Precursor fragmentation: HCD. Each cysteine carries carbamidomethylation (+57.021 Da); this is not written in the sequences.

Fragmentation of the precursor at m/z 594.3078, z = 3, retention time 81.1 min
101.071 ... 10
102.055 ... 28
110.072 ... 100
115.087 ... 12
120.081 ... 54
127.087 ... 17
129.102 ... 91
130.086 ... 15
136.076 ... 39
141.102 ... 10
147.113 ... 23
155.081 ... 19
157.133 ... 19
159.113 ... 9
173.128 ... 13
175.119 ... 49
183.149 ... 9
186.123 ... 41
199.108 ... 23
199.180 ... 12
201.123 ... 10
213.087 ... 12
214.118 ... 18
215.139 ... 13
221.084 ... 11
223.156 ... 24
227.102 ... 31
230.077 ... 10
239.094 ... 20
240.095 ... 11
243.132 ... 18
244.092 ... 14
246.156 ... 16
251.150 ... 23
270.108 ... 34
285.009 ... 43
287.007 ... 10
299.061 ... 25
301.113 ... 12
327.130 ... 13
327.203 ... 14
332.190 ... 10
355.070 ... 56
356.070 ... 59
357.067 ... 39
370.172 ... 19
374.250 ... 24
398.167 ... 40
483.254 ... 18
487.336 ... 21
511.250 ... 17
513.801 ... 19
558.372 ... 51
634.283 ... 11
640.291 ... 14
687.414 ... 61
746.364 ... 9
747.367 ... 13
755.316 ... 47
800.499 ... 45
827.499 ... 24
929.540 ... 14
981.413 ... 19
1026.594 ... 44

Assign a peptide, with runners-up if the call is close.
- PGDGAIEDPELEAIKAR [99%]

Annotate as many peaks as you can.
y(1) at 175.12 | y(2) at 246.16 | y(3) at 374.25 | y(4) at 487.34 | y(5) at 558.37 | y(6) at 687.41 | y(7) at 800.50 | y(8) at 929.54 | y(9) at 1026.59 | y(9)++ at 513.80 | b(2) at 155.08 | b(3) at 270.11 | b(4) at 327.13 | b(5) at 398.17 | b(6) at 511.25 | b(7) at 640.29 | b(8) at 755.32 | b(10) at 981.41 | a(2) at 127.09 | a(5) at 370.17 | a(6) at 483.25 | internal GDG at 230.08 | internal DGA at 244.09 | internal GDGA at 301.11 | E immonium at 102.06

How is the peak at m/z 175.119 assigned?
Peak at m/z 175.119, assigned y(1): the last residue (R), charge 1+.